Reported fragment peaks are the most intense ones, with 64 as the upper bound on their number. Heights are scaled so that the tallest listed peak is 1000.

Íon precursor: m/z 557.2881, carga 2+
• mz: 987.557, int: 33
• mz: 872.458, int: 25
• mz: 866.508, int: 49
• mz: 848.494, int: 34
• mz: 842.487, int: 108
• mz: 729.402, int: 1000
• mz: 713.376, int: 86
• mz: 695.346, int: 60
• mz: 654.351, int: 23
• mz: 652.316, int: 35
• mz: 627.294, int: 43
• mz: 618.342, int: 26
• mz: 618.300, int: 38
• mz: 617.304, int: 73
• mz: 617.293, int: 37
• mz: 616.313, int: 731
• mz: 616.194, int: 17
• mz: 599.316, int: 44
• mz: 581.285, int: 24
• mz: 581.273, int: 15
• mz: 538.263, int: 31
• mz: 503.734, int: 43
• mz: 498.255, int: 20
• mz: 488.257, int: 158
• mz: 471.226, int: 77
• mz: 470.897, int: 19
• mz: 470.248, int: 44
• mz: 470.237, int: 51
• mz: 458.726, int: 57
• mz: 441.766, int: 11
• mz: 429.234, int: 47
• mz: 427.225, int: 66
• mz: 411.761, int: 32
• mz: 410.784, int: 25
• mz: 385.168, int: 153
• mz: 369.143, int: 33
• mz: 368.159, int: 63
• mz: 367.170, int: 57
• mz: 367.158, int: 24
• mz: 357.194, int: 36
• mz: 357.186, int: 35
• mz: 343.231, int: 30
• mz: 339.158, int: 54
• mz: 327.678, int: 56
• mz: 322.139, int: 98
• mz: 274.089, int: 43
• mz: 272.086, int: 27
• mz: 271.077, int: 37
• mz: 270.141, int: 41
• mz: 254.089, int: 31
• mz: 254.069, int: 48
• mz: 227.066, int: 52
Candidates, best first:
  [+27.9949]-NEIIQNAQR, high
Error: +3.8 ppm
Bonds covered: 4 of 8
Protein's organism: Saccharomyces cerevisiae
Stretches of unproven order: N1-E2, N6-R9
Peak identities: 488.26 = y4, 616.31 = y5, 729.40 = y6, 842.49 = y7, 272.09 = b2, 385.17 = b3, 498.26 = b4, 357.19 = y3-NH3, 470.25 = y4-H2O, 471.23 = y4-NH3, 367.16 = b3-H2O

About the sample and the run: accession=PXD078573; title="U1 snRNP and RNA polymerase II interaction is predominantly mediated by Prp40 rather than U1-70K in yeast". Species of origin: Saccharomyces cerevisiae. Experimental condition: material: purified pol II–Prp40 FF4-6 complex; extract: size-exclusion enriched crosslinked peptides. Proteins were subjected to digestion with trypsin. The instrument was timsTOF SCP.